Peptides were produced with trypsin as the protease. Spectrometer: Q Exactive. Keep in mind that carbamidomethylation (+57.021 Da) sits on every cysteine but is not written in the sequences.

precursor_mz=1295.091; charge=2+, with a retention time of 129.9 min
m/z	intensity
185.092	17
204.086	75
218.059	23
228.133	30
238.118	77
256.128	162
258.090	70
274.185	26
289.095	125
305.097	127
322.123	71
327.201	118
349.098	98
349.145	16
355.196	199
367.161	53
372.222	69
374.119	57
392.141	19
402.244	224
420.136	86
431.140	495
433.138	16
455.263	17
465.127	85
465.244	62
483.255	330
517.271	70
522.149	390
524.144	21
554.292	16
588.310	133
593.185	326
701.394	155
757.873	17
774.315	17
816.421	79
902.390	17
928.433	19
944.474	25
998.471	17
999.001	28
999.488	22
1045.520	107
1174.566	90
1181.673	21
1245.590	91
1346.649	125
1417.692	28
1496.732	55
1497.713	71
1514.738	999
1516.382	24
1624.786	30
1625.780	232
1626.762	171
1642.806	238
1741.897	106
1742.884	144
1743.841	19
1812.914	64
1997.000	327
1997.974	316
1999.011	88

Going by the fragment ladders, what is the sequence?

The precursor, m/z 1295.091 with charge state 2+, has neutral mass 2588.167 Da.

Series: y; read from: C-terminus; start: water plus a proton (19.018):
y2 274.185: +255.167 = a gap, perhaps R + V
y3 402.244: +128.059 = Q
y4 517.271: +115.027 = D
y5 588.310: +71.039 = A
y6 701.394: +113.084 = L/I
y7 816.421: +115.027 = D
y8 944.474: +128.053 = Q
y9 1045.520: +101.046 = T
y10 1174.566: +129.046 = E
y11 1245.590: +71.024 = A
y12 1346.649: +101.059 = T
y13 1417.692: +71.043 = A
y14 1514.738: +97.046 = P
y15 1642.806: +128.068 = Q
y17 1812.914: +170.108 = a gap, perhaps A + V, or G + L/I
y19 1997.000: +184.086 = a gap, perhaps P + S
From the final y ion to the whole peptide (MH+): 592.17 = a gap, left open

Here is the b series, read from the N-terminus and starting from a proton (1.007):
b? 305.097: +304.090 = a gap, left open
b? 465.127: +160.030 = C(+57.02)
b? 522.149: +57.022 = G
b? 593.185: +71.036 = A

The steps fix <gap 304.090>CGA<gap 184.086><gap 170.108>QPATAETQDLADQ<gap 255.167>, where a mass stands for residues that they leave open. L is written for L/I.

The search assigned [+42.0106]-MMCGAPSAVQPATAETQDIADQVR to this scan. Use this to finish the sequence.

The gap of 304.090 is [+42.0106]-MM, calculated 304.092.
The gap of 184.086 is PS, calculated 184.085.
The gap of 170.108 is AV, calculated 170.106.
The gap of 255.167 is VR, calculated 255.170.
The peptide's calculated mass is 2588.167 Da.

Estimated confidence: confident
Ions assigned:
ion	m/z
y2	274.185
y3	402.244
y4	517.271
y5	588.310
y6	701.394
y7	816.421
y8	944.474
y9	1045.520
y10	1174.566
y11	1245.590
y12	1346.649
y13	1417.692
y14	1514.738
y14(2+)	757.873
y15	1642.806
y16	1741.897
y17	1812.914
y19	1997.000
y19(2+)	999.001
b2	305.097
b3	465.127
b4	522.149
b5	593.185
y14-H2O	1496.732
y14-NH3	1497.713
y15-H2O	1624.786
y15-NH3	1625.780
internal PS	185.092
internal CG	218.059
internal VQ	228.133
internal APS-H2O	238.118
internal APS	256.128
internal CGA	289.095
internal MCG	349.098
internal PSAV	355.196
internal MCGA	420.136
internal PSAVQ	483.255